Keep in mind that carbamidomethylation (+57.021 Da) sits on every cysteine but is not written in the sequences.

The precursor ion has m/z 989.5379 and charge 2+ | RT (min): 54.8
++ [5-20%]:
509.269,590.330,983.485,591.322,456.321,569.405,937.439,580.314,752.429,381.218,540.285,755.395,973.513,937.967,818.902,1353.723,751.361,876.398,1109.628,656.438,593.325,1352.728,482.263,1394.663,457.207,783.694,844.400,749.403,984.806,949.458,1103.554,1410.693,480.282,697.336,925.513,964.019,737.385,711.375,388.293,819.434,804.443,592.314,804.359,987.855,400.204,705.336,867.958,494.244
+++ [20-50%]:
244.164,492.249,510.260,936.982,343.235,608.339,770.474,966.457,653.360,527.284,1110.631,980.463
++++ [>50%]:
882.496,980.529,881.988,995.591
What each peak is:
244.164 → y2 +PK
343.235 → y3 +V
456.321 → y4 +I
569.405 → y5 +I
656.438 → y6 +S
770.474 → y7 +N
995.591 → y9 +PQ
1109.628 → y10 +N
1352.728 → y12 +EN
881.988 → y16++
925.513 → y17++ +S
527.284 → b5
755.395 → b7 +VE
983.485 → b9 +NN
509.269 → b5-H2O
510.260 → b5-NH3
608.339 → b6-H2O
737.385 → b7-H2O
966.457 → b9-NH3
980.529 → p-H2O++
457.207 → internal VENN
653.360 → internal PQNSII
882.496 → y16++ isotope
1353.723 → y12 isotope
Possible identities:
1. QSPLTVENNPQNSIIVPK (confidence 99%)
PTMs: none
Theoretical neutral mass: 1977.0531 Da
Explained intensity: 58%
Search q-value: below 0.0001
Measured neutral mass: 1977.061 Da

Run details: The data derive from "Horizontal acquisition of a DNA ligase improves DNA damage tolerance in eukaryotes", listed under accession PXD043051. Source organism: Adineta vaga. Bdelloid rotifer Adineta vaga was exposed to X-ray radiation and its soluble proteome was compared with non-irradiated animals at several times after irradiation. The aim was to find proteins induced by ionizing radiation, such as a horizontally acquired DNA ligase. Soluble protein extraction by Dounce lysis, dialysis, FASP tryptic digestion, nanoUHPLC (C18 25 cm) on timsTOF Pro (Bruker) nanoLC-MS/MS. Sample details: material: whole animal soluble protein extract. Digestion enzyme: trypsin. What were the spectra measured on? timsTOF Pro.